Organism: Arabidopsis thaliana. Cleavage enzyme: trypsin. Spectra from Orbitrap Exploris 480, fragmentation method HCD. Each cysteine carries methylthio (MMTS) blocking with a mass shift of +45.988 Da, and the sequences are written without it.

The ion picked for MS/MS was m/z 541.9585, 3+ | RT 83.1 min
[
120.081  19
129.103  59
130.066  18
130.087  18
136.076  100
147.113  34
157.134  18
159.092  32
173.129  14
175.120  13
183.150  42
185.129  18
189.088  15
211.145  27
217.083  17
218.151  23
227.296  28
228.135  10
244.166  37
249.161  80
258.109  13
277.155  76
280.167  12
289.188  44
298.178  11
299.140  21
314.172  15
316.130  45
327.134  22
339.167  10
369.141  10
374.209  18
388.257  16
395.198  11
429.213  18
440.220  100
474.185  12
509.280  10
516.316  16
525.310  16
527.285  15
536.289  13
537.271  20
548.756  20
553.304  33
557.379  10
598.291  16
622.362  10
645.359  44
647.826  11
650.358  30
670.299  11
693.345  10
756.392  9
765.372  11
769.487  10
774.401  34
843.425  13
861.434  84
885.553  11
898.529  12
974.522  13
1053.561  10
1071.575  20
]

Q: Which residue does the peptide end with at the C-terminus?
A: Lysine (K).

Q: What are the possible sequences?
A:
* IYYLPLSEEQVAAK, confident, 99%

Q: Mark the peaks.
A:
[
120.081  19 [none]
129.103  59 [y1-H2O]
130.066  18 [none]
130.087  18 [y1-NH3]
136.076  100 [immonium Y]
147.113  34 [y1]
157.134  18 [none]
159.092  32 [none]
173.129  14 [none]
175.120  13 [none]
183.150  42 [internal LP-CO]
185.129  18 [none]
189.088  15 [internal SE-CO]
211.145  27 [internal LP]
217.083  17 [internal SE]
218.151  23 [y2]
227.296  28 [none]
228.135  10 [internal QV]
244.166  37 [none]
249.161  80 [a2]
258.109  13 [internal EQ]
277.155  76 [b2]
280.167  12 [internal PLS-H2O]
289.188  44 [y3]
298.178  11 [internal PLS]
299.140  21 [internal YY-CO]
314.172  15 [none]
316.130  45 [none]
327.134  22 [internal YY]
339.167  10 [none]
369.141  10 [none]
374.209  18 [internal YLP]
388.257  16 [y4]
395.198  11 [none]
429.213  18 [none]
440.220  100 [b3]
474.185  12 [internal SEEQ]
509.280  10 [none]
516.316  16 [y5]
525.310  16 [a4]
527.285  15 [y10-H2O++]
536.289  13 [y10++]
537.271  20 [internal YYLP]
548.756  20 [none]
553.304  33 [b4]
557.379  10 [none]
598.291  16 [none]
622.362  10 [a5]
645.359  44 [y6]
647.826  11 [none]
650.358  30 [b5]
670.299  11 [none]
693.345  10 [none]
756.392  9 [y7-H2O]
765.372  11 [none]
769.487  10 [none]
774.401  34 [y7]
843.425  13 [y8-H2O]
861.434  84 [y8]
885.553  11 [none]
898.529  12 [none]
974.522  13 [y9]
1053.561  10 [y10-H2O]
1071.575  20 [y10]
]